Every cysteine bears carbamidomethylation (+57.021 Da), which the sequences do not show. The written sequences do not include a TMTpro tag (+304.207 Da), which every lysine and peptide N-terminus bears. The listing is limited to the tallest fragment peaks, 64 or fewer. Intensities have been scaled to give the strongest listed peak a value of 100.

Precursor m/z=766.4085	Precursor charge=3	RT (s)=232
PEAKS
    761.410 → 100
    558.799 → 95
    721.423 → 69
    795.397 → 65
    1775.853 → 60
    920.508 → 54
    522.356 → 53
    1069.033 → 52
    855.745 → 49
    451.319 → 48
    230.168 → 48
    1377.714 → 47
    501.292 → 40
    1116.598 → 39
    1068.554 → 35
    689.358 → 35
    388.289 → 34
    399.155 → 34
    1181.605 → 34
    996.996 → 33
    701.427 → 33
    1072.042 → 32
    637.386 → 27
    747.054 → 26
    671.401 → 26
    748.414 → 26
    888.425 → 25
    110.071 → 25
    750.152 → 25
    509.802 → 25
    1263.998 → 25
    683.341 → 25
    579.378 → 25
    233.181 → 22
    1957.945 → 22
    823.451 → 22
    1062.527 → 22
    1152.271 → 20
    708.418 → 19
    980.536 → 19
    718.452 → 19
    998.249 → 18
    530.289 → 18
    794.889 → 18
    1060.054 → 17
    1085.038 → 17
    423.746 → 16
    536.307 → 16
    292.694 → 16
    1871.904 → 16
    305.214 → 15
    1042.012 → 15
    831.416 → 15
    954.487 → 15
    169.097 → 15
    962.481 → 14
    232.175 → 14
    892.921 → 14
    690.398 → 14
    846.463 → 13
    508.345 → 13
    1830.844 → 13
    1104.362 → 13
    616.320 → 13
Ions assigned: 305.214 whole tag, 451.319 y(1), 501.292 b(7)++, 522.356 y(2), 558.799 b(8)++, 637.386 y(3), 689.358 b(10)++, 690.398 y(4)-H2O, 701.427 b(4)-NH3, 708.418 y(4), 718.452 b(4), 795.397 b(12)++, 823.451 y(5), 888.425 b(14)++, 920.508 y(6), 1116.598 b(8), 1181.605 y(8), 1377.714 b(10), 1775.853 b(14)
Proposed peptide: GTVRPAN[Deamidated]DFNPDADAK [95%]
Modifications: deamidation on N7; Chemical formula: C87[13C]14H159N23[15N]4O33; Calculated mass: 2296.1945 Da; Mass error: +4.0 ppm; Cleavages seen: 9 of 15; Source protein: Annexin A6 (ANXA6, P08133); Taxon: Homo sapiens; Neutral mass: 2296.204 Da

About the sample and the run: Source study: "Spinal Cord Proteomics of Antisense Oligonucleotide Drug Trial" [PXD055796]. Sample from Homo sapiens. Sample details: run type: fraction series; material: spinal cord tissue; extract: high-pH reversed-phase peptide fraction; fraction: 55. Proteolytic enzyme: trypsin. Acquisition: HCD on Orbitrap Astral.